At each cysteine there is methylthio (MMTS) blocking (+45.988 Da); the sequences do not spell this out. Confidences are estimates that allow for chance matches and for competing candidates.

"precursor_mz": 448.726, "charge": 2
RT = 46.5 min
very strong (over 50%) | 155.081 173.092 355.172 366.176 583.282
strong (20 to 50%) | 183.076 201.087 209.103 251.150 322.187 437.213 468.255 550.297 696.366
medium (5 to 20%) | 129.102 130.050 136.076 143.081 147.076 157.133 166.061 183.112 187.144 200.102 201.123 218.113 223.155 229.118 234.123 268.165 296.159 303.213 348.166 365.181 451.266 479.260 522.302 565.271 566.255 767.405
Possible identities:
  EALDLHAQ | confident, 99%
PTMs: none | Elemental formula: C38H61N11O14 | Calculated mass: 895.4399 Da | Share of listed intensity explained: 76% | Bond coverage: 7 of 7 | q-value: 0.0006 | Source protein: Uncharacterized protein (AXG93_4360s1130, A0A176W1C0) | Protein positions: 109-116 | Taxon: Marchantia polymorpha | Observed mass: 895.437 Da | Order not fixed by the main ion series: none
Ion assignments:
mz,ion
130.050,y1-NH3
147.076,y1
173.092,a2
183.076,b2-H2O
200.102,y2-H2O
201.087,b2
201.123,internal-LD-CO
209.103,internal-HA
218.113,y2
223.155,internal-LH-CO
229.118,internal-LD
251.150,internal-LH
296.159,b3-H2O
322.187,internal-LHA
355.172,y3
366.176,internal-DLH
437.213,internal-DLHA
468.255,y4
479.260,internal-LDLH
565.271,y5-H2O
566.255,y5-NH3
583.282,y5
696.366,y6
767.405,y7

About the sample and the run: Species of origin: Marchantia polymorpha. Enzyme: trypsin. Instrument and fragmentation method: Orbitrap Exploris 480, HCD.